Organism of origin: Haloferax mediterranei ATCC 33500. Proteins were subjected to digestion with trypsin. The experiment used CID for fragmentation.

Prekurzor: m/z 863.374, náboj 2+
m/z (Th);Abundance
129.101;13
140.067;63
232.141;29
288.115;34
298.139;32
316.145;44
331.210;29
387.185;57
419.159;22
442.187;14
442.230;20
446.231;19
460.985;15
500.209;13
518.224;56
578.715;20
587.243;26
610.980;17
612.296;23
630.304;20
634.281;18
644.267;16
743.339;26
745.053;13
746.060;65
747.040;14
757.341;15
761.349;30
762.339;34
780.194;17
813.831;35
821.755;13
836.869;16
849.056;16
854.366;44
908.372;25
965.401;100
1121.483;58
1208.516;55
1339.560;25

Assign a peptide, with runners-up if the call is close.
VSEAMSGVGDEMSDVGR
Chance of being right: 0.99

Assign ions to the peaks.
[(232.14, "y2"), (288.12, "int. SEA"), (298.14, "b3-H2O"), (316.15, "b3"), (331.21, "y3"), (387.19, "b4"), (419.16, "int. SEAM"), (446.23, "y4"), (500.21, "b5-H2O"), (518.22, "b5"), (587.24, "b6-H2O"), (644.27, "b7-H2O"), (743.34, "b8-H2O"), (761.35, "b8"), (813.83, "y16 2+"), (854.37, "precursor-H2O 2+"), (908.37, "y8"), (965.40, "y9"), (1121.48, "y11"), (1208.52, "y12"), (1339.56, "y13")]

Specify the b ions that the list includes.
b3, b4, b5 and b8.

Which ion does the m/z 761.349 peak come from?
m/z 761.349 represents b8, namely the first 8 residues (VSEAMSGV), charge 1+.